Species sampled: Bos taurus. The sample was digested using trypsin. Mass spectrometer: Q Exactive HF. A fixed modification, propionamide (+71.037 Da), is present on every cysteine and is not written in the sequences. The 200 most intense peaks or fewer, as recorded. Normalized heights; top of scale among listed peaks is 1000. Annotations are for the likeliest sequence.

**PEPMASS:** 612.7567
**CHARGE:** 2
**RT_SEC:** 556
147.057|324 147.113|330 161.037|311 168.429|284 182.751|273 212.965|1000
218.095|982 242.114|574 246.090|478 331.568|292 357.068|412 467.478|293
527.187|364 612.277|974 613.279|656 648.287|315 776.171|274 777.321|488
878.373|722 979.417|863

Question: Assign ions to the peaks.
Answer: 218.095 a2; 979.417 y8; 878.373 y7; 777.321 y6; 246.090 b2; 147.113 y1; 648.287 y5

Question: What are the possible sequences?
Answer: ACTTEEDQEK
Match confidence: 99%
Alternatives: none close

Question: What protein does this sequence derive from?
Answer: GMP synthase [glutamine-hydrolyzing] (GMPS, A0A3Q1LUN6), residues 509 to 518.

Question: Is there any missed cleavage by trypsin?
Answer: Missed cleavages: none.